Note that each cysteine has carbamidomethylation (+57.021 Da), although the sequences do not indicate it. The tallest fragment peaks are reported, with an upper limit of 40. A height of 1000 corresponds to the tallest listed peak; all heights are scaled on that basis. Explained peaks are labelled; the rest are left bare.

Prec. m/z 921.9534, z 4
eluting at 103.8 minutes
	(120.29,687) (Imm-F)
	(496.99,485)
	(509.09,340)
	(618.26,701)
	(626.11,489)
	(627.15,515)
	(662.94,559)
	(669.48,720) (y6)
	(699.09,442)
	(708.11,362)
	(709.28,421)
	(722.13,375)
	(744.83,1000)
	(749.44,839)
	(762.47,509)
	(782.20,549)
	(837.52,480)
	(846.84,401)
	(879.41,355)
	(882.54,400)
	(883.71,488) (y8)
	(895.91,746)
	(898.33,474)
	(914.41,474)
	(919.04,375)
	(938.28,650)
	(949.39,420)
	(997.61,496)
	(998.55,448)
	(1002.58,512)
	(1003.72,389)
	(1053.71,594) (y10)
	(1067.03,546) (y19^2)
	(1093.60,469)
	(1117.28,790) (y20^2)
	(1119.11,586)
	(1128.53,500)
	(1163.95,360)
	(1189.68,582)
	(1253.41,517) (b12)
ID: ITDNGGETFGFNAQTEEYVDMIQAGIVDPAKVVR, 90%
Calculated mass: 3683.7777 Da; Mass error: +1.8 ppm; Share of listed intensity explained: 21%; Precursor neutral mass: 3683.784 Da; Residues whose order the peaks leave open: I1-N12, A13-Q14, E16-A24, G25-I26, V27-D28, P29-R34

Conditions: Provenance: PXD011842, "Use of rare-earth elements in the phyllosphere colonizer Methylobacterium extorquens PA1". Species sampled: Methylorubrum extorquens PA1. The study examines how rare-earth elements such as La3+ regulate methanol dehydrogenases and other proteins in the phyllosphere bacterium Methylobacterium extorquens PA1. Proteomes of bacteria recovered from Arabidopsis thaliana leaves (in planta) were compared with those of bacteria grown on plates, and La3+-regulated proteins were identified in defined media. Experimental condition: strain: PA1; material: bacterial cells. Digestion protease: trypsin. Instrument: Orbitrap Fusion, HCD. Expect fragment mass errors of up to 0.5 m/z.